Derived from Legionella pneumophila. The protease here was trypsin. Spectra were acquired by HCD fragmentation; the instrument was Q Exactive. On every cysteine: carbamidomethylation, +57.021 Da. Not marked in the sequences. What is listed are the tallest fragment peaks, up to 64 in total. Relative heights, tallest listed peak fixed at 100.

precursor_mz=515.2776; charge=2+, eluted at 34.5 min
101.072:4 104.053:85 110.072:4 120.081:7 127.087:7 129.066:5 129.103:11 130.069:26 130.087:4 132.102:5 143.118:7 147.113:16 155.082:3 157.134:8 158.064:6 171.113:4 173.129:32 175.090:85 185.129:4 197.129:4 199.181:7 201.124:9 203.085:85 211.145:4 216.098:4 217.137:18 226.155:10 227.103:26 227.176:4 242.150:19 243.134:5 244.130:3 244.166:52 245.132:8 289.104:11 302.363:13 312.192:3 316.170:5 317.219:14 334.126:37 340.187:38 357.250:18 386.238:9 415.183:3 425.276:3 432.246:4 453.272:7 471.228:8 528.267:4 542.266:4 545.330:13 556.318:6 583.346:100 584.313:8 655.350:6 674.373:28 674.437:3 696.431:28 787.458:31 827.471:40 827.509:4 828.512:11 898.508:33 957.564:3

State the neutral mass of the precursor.
M = (m/z − 1.00728) × 2 = 1028.541 Da.

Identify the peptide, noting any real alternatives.
MAMLPELPK
Probability correct: 0.99

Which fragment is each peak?
immonium M = 104.053, y1-H2O = 129.103, y1-NH3 = 130.087, y1 = 147.113, a2 = 175.090, b2 = 203.085, internal LP = 211.145, internal ML-CO = 217.137, y2-H2O = 226.155, internal PE = 227.103, internal EL = 243.134, y2 = 244.166, internal ML = 245.132, internal AML = 316.170, b3 = 334.126, internal LPE = 340.187, y3 = 357.250, internal LPEL = 453.272, internal MLPE = 471.228, y5 = 583.346, y6 = 696.431, y7 = 827.471, y8 = 898.508

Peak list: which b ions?
b2 and b3.